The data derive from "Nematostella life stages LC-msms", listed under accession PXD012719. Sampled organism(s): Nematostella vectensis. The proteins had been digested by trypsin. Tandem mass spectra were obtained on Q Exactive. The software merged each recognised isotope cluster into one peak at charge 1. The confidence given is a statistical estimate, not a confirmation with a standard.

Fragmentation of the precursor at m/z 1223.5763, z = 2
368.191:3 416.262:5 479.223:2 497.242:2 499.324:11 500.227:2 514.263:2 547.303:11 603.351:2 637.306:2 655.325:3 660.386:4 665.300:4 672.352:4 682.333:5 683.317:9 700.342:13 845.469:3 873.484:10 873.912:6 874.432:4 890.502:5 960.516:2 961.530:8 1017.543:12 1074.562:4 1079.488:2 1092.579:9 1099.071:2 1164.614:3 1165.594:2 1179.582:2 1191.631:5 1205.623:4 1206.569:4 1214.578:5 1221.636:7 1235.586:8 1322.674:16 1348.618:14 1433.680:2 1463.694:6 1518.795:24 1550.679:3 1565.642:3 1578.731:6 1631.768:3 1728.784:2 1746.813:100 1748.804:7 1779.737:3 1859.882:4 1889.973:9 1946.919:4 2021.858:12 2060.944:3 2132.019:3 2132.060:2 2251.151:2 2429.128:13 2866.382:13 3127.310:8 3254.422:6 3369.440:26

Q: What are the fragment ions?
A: y(3) +LQR = 416.262 | y(4) +M = 547.303 | y(5) +I = 660.386 | y(7) +NA = 845.469 | y(10) +C(cam)TE = 1235.586 | y(12) +DL = 1463.694 | y(13) +D = 1578.731 | y(15) +PA = 1746.813 | y(15)++ = 873.912 | y(16) +L = 1859.882 | y(17) +S = 1946.919 | y(18) +N = 2060.944 | y(19) +A = 2132.019 | b(4) = 500.227 | b(6) +SL = 700.342 | y(14)-H2O = 1631.768 | y(15)-H2O = 1728.784 | b(6)-H2O = 682.333 | b(6)-NH3 = 683.317 | prec-H2O++ = 1214.578

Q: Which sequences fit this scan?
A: WQANSLPADDLC(cam)TENAIMLQR
Conf.: confident
Lower-ranked matches: none in contention

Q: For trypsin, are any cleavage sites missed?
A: No missed cleavages.

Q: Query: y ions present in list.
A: y3, y4, y5, y7, y10, y12, y13, y15, y16, y17, y18 and y19.

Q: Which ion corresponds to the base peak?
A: The signal at m/z 1746.813 corresponds to y(15), namely the last 15 residues (PADDLCTENAIMLQR), charge 1+.

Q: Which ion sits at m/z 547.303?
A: m/z 547.303 corresponds to y(4), i.e. the last 4 residues (MLQR), charge 1+.